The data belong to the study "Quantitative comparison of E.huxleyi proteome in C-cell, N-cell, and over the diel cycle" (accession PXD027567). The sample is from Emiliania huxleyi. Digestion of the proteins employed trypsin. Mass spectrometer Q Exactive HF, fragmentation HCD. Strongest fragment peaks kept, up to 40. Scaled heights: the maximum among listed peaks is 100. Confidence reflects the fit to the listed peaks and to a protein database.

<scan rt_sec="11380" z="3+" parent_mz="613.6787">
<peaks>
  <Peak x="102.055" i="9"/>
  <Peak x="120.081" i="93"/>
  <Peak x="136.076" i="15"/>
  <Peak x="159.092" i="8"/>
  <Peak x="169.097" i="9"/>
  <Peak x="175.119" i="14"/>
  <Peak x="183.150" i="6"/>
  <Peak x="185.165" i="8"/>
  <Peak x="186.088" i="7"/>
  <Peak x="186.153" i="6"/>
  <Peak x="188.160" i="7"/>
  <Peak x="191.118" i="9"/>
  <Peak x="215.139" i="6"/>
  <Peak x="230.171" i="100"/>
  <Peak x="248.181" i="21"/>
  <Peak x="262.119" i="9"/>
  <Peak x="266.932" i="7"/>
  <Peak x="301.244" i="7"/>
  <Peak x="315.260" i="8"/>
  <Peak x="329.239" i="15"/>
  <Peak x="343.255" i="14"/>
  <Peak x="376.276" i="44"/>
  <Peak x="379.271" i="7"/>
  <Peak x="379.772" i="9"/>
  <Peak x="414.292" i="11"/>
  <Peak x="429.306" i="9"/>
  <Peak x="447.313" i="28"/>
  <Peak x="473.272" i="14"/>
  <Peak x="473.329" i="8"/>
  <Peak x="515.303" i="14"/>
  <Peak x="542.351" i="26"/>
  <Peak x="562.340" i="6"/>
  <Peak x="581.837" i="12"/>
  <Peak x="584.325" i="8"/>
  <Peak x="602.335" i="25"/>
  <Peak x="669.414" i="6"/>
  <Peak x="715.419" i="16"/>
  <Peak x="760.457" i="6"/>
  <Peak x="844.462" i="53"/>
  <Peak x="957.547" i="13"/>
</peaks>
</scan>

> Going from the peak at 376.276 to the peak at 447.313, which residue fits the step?
gap=71.037; residue=alanine (A); residue mass=71.037

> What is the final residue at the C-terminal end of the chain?
K, lysine.

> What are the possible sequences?
(tmt)-LAQAFNAFANDAK(tmt) (99%)

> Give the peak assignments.
120.081 = immonium F, 230.171 = cleaved tag, 315.260 = a1, 343.255 = b1, 376.276 = y1, 414.292 = b2, 429.306 = y2-18, 447.313 = y2, 542.351 = b3, 562.340 = y3, 760.457 = b5

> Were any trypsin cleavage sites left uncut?
None.

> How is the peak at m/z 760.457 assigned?
m/z 760.457 is b5: the first 5 residues (LAQAF), charge 1+.

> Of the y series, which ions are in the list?
y1, y2 and y3.